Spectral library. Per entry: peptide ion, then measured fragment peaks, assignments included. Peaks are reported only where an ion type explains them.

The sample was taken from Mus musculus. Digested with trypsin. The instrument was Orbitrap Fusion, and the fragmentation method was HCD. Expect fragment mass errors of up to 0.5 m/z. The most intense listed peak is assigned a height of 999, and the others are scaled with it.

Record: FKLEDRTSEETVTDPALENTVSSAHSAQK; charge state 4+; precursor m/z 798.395
1129.59|386 "y11", 1031.72|452 "b18^2",
1015.47|318 "y10", 967.04|528 "b17^2",
915.47|403 "y9 iso1", 914.51|551 "y9",
910.31|571 "b16^2", 826.53|816 "b14^2",
815.37|964 "y8", 789.20|726 "b6",
770.52|999 "y15^2", 668.93|449 "b11^2",
583.94|345 "b15^3", 570.29|338 "y5",
276.16|382 "b2", 147.18|322 "y1"
Confidence in the match: confident, 99%

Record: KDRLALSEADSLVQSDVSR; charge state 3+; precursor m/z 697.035
1299.67|113 "b12", 1186.58|90 "b11",
1105.47|136 "y10", 1099.57|97 "b10",
991.52|92 "y9 iso1", 990.46|138 "y9",
913.47|92 "b8", 903.44|222 "y8",
791.34|196 "y7 iso1", 790.35|605 "y7",
699.83|220 "b13^2", 692.28|248 "y6 iso1",
691.29|999 "y6", 650.47|418 "b12^2",
593.85|340 "b11^2", 564.21|126 "y5 iso1",
563.24|418 "y5", 550.35|284 "b10^2",
492.79|114 "b9^2", 476.15|109 "y4",
457.52|98 "b8^2", 361.12|110 "y3",
244.19|134 "b2 or y2-H2O", 201.06|111 "b3^2"
Confidence in the match: confident, 99%

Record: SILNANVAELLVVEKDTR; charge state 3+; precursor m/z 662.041
1273.72|102 "y11 iso1", 1272.61|122 "y11",
1072.61|153 "y9", 959.48|238 "y8",
892.77|389 "y16^2", 847.34|136 "y7 iso1",
846.37|245 "y7", 835.72|201 "y15^2",
778.98|268 "y14^2", 747.35|209 "y6",
686.53|177 "y12^2", 276.12|376 "y2",
201.08|508 "b2", 183.08|120 "b2-H2O",
173.07|999 "a2"
Confidence in the match: confident, 99%